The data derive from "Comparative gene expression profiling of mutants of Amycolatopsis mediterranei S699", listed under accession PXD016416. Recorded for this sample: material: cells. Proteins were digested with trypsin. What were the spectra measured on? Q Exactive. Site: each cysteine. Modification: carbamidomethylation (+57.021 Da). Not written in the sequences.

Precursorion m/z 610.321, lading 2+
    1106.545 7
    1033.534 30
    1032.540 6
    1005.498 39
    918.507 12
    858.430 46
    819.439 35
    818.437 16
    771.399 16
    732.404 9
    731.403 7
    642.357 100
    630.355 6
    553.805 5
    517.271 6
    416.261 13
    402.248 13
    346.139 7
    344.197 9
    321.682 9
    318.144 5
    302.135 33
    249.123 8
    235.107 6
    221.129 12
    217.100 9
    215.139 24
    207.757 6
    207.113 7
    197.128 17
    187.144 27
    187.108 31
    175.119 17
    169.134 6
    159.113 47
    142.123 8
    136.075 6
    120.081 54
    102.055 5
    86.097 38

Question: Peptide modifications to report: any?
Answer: No.

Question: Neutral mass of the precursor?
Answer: 1218.627 Da. Working: subtract the proton mass 1.00728 from the m/z, then multiply by 2.

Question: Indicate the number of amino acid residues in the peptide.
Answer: 11 residues in total.

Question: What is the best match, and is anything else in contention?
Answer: LTFSEPEGALR
ID confidence: 0.99
Could also be: none found

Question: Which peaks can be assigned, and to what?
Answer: 175.119 is y_1 | 416.261 is y_4 | 642.357 is y_6 | 321.682 is y_6²⁺ | 771.399 is y_7 | 858.430 is y_8 | 1005.498 is y_9 | 1106.545 is y_10 | 215.139 is b_2 | 197.128 is b_2-H2O | 344.197 is b_3-H2O | 187.144 is a_2 | 207.113 is int FS-CO | 221.129 is int TF-CO | 235.107 is int FS | 249.123 is int TF | 86.097 is immonium L/I | 102.055 is immonium E | 120.081 is immonium F
Further peaks fit a co-eluting peptide: SVDVSTLDGGLR/2 at m/z 609.82, with 187.108 is b_2 | 302.135 is b_3 | 402.248 is y_4 | 517.271 is y_5 | 630.355 is y_6 | 731.403 is y_7 | 818.437 is y_8